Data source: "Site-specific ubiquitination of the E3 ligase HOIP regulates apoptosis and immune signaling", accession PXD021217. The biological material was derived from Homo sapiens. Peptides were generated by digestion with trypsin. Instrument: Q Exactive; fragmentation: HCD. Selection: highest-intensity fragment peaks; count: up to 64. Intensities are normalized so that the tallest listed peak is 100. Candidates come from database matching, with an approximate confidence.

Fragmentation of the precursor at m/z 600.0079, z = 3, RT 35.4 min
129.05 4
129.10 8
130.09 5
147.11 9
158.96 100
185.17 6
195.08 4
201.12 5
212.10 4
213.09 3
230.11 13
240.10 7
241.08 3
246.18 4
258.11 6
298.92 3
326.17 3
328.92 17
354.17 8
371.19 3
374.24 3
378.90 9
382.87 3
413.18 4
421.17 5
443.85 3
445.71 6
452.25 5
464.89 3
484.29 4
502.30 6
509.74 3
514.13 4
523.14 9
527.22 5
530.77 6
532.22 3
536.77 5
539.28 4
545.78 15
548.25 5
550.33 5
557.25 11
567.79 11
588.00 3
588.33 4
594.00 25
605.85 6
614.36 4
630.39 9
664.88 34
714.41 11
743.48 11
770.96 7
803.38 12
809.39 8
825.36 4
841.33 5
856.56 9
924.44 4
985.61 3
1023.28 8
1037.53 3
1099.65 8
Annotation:
147.11: y1 +K
246.18: y2 +V
374.24: y3 +Q
502.30: y4 +Q
630.39: y5 +K
743.48: y6 +L
856.56: y7 +L
985.61: y8 +E
1099.65: y9 +N
550.33: y9++
614.36: y10++ +Q
664.88: y11++ +T
714.41: y12++ +V
770.96: y13++ +L
258.11: b2 +QE
371.19: b3 +L
129.10: y1-H2O
130.09: y1-NH3
605.85: y10-NH3++
240.10: b2-H2O
241.08: b2-NH3
354.17: b3-NH3
452.25: b4-H2O
924.44: b8-H2O
1037.53: b9-H2O
230.11: a2
594.00: p-H2O+++
201.12: int VT
Proposed peptides:
#1 QELVTQNELLKQQVK, secure, 99%
Calculated mass: 1796.9996 Da
Precursor mass error: +1.3 ppm
Backbone bonds with an ion: 13 of 14
Organism: Homo sapiens
Neutral mass: 1797.002 Da
Order taken from the database: Q1-E2